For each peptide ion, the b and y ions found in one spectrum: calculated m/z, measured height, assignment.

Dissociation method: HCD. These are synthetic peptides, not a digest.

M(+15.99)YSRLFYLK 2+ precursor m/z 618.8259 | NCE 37
147.1128: 100 [y1]
260.1969: 45 [y2]
277.6232: 5 [b4^2]
311.1060: 5 [b2]
334.1653: 11 [b5^2]
407.6995: 5 [b6^2]
423.2602: 11 [y3]
489.2311: 1 [b7^2]
545.3082: 5 [y8^2]
554.2391: 12 [b4]
570.3286: 4 [y4]
667.3232: 23 [b5]
683.4127: 2 [y5]
814.3916: 49 [b6]
839.5138: 2 [y6]
926.5458: 16 [y7]
977.4550: 37 [b7]
1089.6091: 5 [y8]
1090.5391: 8 [b8]

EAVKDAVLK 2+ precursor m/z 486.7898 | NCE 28
147.1128: 100 [y1]
201.0870: 48 [b2]
260.1969: 56 [y2]
300.1554: 8 [b3]
337.2158: 13 [y6^2]
359.2653: 5 [y3]
386.7500: 39 [y7^2]
422.2686: 44 [y8^2]
428.2504: 5 [b4]
430.3024: 22 [y4]
543.2773: 12 [b5]
545.3293: 48 [y5]
614.3144: 14 [b6]
673.4243: 88 [y6]
713.3828: 41 [b7]
772.4927: 51 [y7]
826.4669: 26 [b8]
843.5298: 5 [y8]

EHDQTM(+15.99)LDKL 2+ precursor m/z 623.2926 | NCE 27
132.1019: 4 [y1]
260.1969: 46 [y2]
267.1088: 64 [b2]
375.2238: 23 [y3]
382.1357: 14 [b3]
488.3079: 13 [y4]
510.1943: 9 [b4]
557.7453: 22 [b9^2]
558.7713: 40 [y9^2]
611.2420: 10 [b5]
635.3433: 14 [y5]
736.3909: 17 [y6]
758.2774: 22 [b6]
864.4495: 18 [y7]
871.3615: 21 [b7]
979.4765: 100 [y8]
986.3884: 53 [b8]

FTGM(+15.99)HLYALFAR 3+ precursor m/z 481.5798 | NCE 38
175.1190: 24 [y1]
246.1561: 8 [y2]
249.1234: 5 [b2]
295.6232: 1 [b5^2]
393.2245: 23 [y3]
495.7796: 19 [y8^2]
506.3085: 21 [y4]
577.3456: 45 [y5]
590.2391: 4 [b5]
597.8080: 2 [y10^2]
648.3319: 2 [y11^2]
703.3232: 2 [b6]
740.4090: 100 [y6]
853.4930: 56 [y7]
990.5519: 15 [y8]

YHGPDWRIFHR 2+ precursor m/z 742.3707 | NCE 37
175.1190: 73 [y1]
301.1295: 100 [b2]
312.1779: 8 [y2]
358.1510: 21 [b3]
457.7590: 37 [y6^2]
459.2463: 7 [y3]
563.7989: 4 [y8^2]
570.2307: 10 [b5]
572.3303: 12 [y4]
592.3096: 14 [y9^2]
660.8391: 12 [y10^2]
912.4111: 5 [b7]
914.5107: 20 [y6]
1172.5636: 3 [b9]
1183.6119: 5 [y9]
1309.6226: 9 [b10]

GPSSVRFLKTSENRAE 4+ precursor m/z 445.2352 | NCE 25
148.0604: 1 [y1]
155.0815: 8 [b2]
403.6856: 2 [y7^2]
483.9318: 2 [y12^3]
489.2416: 3 [y4]
512.9425: 9 [y13^3]
541.9531: 100 [y14^3]
574.3041: 7 [y15^3]
618.2842: 2 [y5]
705.3162: 3 [y6]
806.3639: 3 [y7]

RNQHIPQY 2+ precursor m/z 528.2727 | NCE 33
182.0812: 23 [y1]
268.6380: 10 [b4^2]
310.1397: 10 [y2]
325.1801: 15 [b5^2]
373.7065: 5 [b6^2]
393.2007: 3 [y6^2]
399.2099: 6 [b3]
407.1925: 55 [y3]
437.7357: 8 [b7^2]
520.2766: 8 [y4]
536.2688: 53 [b4]
649.3528: 100 [b5]

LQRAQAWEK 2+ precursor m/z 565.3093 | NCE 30
147.1128: 79 [y1]
242.1499: 7 [b2]
276.1554: 38 [y2]
398.2510: 3 [b3]
427.7352: 17 [b7^2]
462.2347: 16 [y3]
469.2881: 3 [b4]
492.2565: 20 [b8^2]
508.7672: 10 [y8^2]
533.2719: 99 [y4]
597.3467: 23 [b5]
668.3839: 66 [b6]
732.3675: 10 [y6]
854.4631: 94 [b7]
888.4686: 10 [y7]
983.5057: 100 [b8]

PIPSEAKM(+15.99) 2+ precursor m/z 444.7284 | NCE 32
166.0532: 13 [y1]
211.1441: 36 [b2]
294.1482: 29 [y2]
339.6600: 48 [y6^2]
365.1853: 24 [y3]
494.2279: 10 [y4]
581.2599: 29 [y5]
678.3127: 100 [y6]
791.3968: 2 [y7]